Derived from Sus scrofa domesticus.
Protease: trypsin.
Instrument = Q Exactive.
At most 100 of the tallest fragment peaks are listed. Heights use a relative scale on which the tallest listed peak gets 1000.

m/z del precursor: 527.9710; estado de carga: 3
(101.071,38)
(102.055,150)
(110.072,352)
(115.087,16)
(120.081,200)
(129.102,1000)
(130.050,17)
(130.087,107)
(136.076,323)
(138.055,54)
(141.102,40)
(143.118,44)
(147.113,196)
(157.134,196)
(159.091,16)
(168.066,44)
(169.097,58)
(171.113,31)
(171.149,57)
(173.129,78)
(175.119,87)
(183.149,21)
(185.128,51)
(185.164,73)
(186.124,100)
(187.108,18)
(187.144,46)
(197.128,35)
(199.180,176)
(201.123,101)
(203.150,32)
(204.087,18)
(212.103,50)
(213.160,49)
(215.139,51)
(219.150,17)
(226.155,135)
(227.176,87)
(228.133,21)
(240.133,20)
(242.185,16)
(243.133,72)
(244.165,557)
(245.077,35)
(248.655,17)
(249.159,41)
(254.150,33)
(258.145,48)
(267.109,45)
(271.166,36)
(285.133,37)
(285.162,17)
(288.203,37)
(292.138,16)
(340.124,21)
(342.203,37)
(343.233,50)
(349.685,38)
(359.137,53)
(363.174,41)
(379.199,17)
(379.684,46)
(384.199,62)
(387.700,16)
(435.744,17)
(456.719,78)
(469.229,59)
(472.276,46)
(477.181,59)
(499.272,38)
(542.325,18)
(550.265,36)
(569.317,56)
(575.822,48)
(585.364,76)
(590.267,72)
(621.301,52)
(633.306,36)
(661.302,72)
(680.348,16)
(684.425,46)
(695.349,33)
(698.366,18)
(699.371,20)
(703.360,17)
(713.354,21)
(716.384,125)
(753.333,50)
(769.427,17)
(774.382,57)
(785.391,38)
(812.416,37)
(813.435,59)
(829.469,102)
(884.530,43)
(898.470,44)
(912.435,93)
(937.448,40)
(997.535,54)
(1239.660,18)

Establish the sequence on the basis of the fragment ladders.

The precursor at m/z 527.9710, charge 3+, has a neutral mass of 1580.891 Da.

y series read C-terminus first; origin at water plus a proton (19.018):
y1 147.113: +128.095 = K
y2 244.165: +97.052 = P
y3 343.233: +99.068 = V
y4 472.276: +129.043 = E
y5 585.364: +113.088 = L/I
y6 684.425: +99.061 = V
y8 884.530: +200.105 = a gap that could be L/I + S, or T + V
From the final y ion to the whole peptide (MH+): 697.37 = a gap of unknown composition

b ladder from the N-terminus, baseline proton = 1.007:
b2 186.124: +185.117 = a gap that could be G + K
b ion 569.317: +383.193 = a gap of unknown composition
b ion 698.366: +129.049 = E
b ion 785.391: +87.025 = S
b ion 898.470: +113.079 = L/I
b ion 997.535: +99.065 = V
b ion 1239.660: +242.125 = a gap that could be E + L/I, or K + N
Gap from the last b ion to MH+ - H2O: 324.23 = a gap of unknown composition

Reading, N- to C-terminus: [185.117][383.193]ESLVLEVPK (unresolved stretches are given as masses). Each L may be isoleucine.

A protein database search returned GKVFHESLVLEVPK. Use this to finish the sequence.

185.117 Da is GK, whose residues add up to 185.116.
383.193 Da is VFH, whose residues add up to 383.196.
Whole peptide: calculated 1580.893 Da, measured 1580.891.

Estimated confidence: high
Peak labels: {"immonium E": 102.055, "immonium H": 110.072, "immonium F": 120.081, "y1-H2O": 129.102, "y1-NH3": 130.087, "y1": 147.113, "b2-NH3": 169.097, "b2": 186.124, "y2-H2O": 226.155, "y2": 244.165, "b5++": 285.162, "VLE internal": 342.203, "y3": 343.233, "b6++": 349.685, "b7-H2O++": 384.199, "y4": 472.276, "b9++": 499.272, "b5": 569.317, "y10++": 575.822, "y5": 585.364, "b6-H2O": 680.348, "y6": 684.425, "b6": 698.366, "b7": 785.391, "y8": 884.530, "b8": 898.470, "b9": 997.535, "b11": 1239.660}